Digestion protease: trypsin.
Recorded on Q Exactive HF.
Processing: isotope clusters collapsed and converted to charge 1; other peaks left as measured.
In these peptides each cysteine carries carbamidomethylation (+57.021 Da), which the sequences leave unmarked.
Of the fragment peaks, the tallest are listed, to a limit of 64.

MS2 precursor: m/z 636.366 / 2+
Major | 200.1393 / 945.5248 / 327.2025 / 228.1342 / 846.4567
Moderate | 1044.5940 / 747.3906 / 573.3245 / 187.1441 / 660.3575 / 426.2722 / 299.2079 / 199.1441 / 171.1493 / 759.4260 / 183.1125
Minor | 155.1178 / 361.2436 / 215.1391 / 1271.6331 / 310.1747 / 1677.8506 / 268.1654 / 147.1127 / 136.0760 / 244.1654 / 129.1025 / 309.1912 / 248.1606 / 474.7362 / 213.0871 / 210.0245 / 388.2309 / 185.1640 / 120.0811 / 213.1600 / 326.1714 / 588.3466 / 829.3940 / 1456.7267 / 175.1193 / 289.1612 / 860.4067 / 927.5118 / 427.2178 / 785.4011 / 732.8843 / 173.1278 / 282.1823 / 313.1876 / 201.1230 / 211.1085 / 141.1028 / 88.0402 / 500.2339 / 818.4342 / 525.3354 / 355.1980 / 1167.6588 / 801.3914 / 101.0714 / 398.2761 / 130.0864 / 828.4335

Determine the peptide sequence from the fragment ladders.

Precursor m/z = 636.366, charge = 2+, neutral mass = 1270.717 Da.

y series, reading in from the C-terminus, initial value water plus a proton (19.018):
y1 147.1127: +128.0949 = K
y2 248.1606: +101.0479 = T
y3 361.2436: +113.0830 = L/I
y5 573.3245: +212.0809 = a gap, perhaps D + P
y6 660.3575: +87.0330 = S
y7 747.3906: +87.0331 = S
y8 846.4567: +99.0661 = V
y9 945.5248: +99.0681 = V
y10 1044.5940: +99.0692 = V
MH+ - last y ion: 227.13 = a gap, perhaps A + R, or L/I + N, or Q + V

b ions: N-terminus first, starting mass one proton (1.007):
b2 228.1342: +227.1269 = a gap, perhaps A + R, or L/I + N, or Q + V
b3 327.2025: +99.0683 = V
b4 426.2722: +99.0697 = V
b5 525.3354: +99.0632 = V

These steps get as far as [227.1269 Da]VVVSS[212.0809 Da]LTK, leaving the gaps open. Read L as L or I.

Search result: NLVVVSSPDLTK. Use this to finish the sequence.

227.1269 Da is NL, whose residues add up to 227.127.
212.0809 Da is PD, whose residues add up to 212.080.
Calculated mass 1270.713 Da; observed 1270.717 Da.

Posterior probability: 0.99
Ion assignments: 147.1127 y1; 248.1606 y2; 361.2436 y3; 573.3245 y5; 660.3575 y6; 747.3906 y7; 846.4567 y8; 945.5248 y9; 1044.5940 y10; 228.1342 b2; 327.2025 b3; 426.2722 b4; 525.3354 b5; 129.1025 y1-H2O; 130.0864 y1-NH3; 927.5118 y9-H2O; 211.1085 b2-NH3; 309.1912 b3-H2O; 310.1747 b3-NH3; 200.1393 a2; 299.2079 a3; 398.2761 a4; 171.1493 internal-VV-CO; 185.1640 internal-LV-CO; 187.1441 internal-LT-CO; 199.1441 internal-VV; 213.0871 internal-PD; 213.1600 internal-LV; 215.1391 internal-LT; 326.1714 internal-PDL; 427.2178 internal-PDLT; 88.0402 imm D